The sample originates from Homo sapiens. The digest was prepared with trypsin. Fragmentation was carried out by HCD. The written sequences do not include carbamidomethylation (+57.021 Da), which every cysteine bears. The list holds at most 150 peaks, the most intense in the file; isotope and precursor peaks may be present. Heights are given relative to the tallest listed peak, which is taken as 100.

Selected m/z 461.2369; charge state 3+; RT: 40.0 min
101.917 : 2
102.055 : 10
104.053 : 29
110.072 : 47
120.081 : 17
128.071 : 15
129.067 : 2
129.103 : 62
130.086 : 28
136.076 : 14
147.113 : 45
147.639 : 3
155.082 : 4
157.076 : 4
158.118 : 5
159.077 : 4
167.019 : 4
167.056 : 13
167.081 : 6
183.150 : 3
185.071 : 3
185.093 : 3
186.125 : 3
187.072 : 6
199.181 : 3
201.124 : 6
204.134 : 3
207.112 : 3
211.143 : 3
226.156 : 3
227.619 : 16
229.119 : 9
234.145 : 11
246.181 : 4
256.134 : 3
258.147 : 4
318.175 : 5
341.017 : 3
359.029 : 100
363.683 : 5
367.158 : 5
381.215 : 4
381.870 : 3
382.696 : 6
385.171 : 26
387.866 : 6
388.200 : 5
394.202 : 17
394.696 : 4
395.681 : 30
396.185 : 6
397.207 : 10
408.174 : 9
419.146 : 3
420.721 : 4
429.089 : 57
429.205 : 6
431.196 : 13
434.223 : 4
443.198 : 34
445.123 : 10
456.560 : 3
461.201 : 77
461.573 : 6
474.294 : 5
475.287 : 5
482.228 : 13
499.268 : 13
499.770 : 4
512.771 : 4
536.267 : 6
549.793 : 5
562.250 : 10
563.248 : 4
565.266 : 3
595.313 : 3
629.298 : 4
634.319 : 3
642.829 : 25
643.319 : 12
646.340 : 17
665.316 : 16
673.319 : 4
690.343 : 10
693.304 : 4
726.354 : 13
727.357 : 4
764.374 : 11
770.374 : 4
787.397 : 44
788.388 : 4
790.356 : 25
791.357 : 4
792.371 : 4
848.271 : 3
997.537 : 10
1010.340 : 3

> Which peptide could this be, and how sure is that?
PGETPLPKDENGK
ID confidence: 0.99

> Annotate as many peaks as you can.
imm. E at 102.055, y1-H2O+ at 129.103, y1-NH3+ at 130.086, y1+ at 147.113, b2+ at 155.082, y2-H2O+ at 186.125, y2+ at 204.134, a3+ at 256.134, y3+ at 318.175, b4-H2O+ at 367.158, b4+ at 385.171, y7++ at 394.202, y4-H2O+ at 429.205, b5+ at 482.228, y9++ at 499.268, y9++ M+1 at 499.770, y10++ at 549.793, y5+ at 562.250, y5+ M+1 at 563.248, b6+ at 595.313, y12-NH3++ at 634.319, y12++ at 642.829, y6-NH3+ at 673.319, y6+ at 690.343, y7-NH3+ at 770.374, y7+ at 787.397, y9+ at 997.537

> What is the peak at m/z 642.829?
The annotation at m/z 642.829 is y12++, which stands for the last 12 residues (GETPLPKDENGK), charge 2+.

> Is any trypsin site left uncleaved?
Yes, 1; the enzyme did not cut after K8.

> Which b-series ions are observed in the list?
b2, b4, b5 and b6.

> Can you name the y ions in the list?
y1, y2, y3, y5, y6, y7, y9, y10 and y12.